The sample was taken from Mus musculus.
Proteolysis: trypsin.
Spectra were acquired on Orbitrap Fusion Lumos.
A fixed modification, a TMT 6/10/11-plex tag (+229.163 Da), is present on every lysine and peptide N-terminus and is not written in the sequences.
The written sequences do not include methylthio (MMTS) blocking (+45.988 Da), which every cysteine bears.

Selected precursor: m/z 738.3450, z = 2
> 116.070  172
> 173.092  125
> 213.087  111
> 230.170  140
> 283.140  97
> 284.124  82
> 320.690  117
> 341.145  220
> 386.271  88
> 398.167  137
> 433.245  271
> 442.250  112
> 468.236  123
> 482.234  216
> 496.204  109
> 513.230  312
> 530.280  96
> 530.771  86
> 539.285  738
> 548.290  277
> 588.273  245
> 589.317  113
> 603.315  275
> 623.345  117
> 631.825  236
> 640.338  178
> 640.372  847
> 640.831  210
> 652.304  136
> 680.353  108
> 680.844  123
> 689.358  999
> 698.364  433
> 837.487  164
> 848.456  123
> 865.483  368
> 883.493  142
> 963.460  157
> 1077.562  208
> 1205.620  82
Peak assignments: {"116.070": "y1+", "173.092": "y2+", "513.230": "y5+", "386.271": "b1+", "963.460": "b6+", "482.234": "b6++", "588.273": "b8++", "652.304": "b9++", "283.140": "y3-H2O+", "284.124": "y3-NH3+", "398.167": "y4-H2O+", "496.204": "y5-NH3+", "640.372": "b4-H3PO4+", "865.483": "b6-H3PO4+", "433.245": "b6-H3PO4++", "1077.562": "b8-H3PO4+", "539.285": "b8-H3PO4++", "1205.620": "b9-H3PO4+", "603.315": "b9-H3PO4++", "631.825": "b10-H3PO4++", "689.358": "precursor-H3PO4++", "213.087": "internal PD", "341.145": "internal QPD", "230.170": "tag ion"}
Top hit: RGQS[Phospho]PQPDQGP 99%
Molecular formula: C55[13C]4H96N18[15N]O23P; Calculated mass: 1474.6769 Da; Precursor error: -1.0 ppm; Bond coverage: 5 of 10; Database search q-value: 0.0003; Source protein: Retinoic acid receptor gamma (Rarg, P18911); Position in protein: 448-458; Protein's organism: Mus musculus; Observed mass: 1474.675 Da; Order not fixed by the main ion series: G2-Q6, P7-D8